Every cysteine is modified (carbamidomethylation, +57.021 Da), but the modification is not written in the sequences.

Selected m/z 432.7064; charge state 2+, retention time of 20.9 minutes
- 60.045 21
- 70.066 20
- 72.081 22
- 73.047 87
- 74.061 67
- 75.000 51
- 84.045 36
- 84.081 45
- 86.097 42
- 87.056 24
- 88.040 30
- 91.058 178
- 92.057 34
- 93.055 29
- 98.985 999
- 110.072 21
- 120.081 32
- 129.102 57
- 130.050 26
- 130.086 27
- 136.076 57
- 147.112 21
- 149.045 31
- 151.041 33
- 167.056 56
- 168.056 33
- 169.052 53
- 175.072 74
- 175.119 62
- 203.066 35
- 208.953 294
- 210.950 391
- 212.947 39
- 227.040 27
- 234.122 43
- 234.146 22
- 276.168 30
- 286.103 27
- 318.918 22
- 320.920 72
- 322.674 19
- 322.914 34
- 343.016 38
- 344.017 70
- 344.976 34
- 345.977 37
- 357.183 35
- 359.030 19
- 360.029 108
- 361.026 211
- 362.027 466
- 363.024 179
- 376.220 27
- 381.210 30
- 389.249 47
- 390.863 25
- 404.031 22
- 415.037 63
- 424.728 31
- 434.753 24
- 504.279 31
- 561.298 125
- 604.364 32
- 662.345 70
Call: DSTGDITR
Probability: 90%
Other candidates: none
Theoretical neutral mass: 863.3985 Da
Bond coverage: 6 of 7
Observed mass: 863.398 Da
Order taken from the database: D1-S2
Peak identities: 60.045 -> Imm-S, 74.061 -> Imm-T, 86.097 -> Imm-L/I, 88.040 -> a1, 175.072 -> a2, 175.119 -> y1, 203.066 -> b2, 276.168 -> y2, 286.103 -> b3-H2O, 322.674 -> y6-H2O^2, 389.249 -> y3, 504.279 -> y4, 561.298 -> y5, 662.345 -> y6

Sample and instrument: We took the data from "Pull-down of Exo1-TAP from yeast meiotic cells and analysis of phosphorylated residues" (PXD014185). Organism(s): Saccharomyces cerevisiae. Conditions of this sample: strain: VBD2070; material: meiotic cells; genotype: ndt80 deletion, Exo1-TAP, inducible CDC5; treatment: CDC5 induction; time: 8 h 15 min in meiosis (1 h 15 min after CDC5 induction); medium: sporulation medium; extract: Exo1-TAP pull-down, excised gel band. Digestion: trypsin. Instrument and fragmentation method: Q Exactive HF-X, HCD.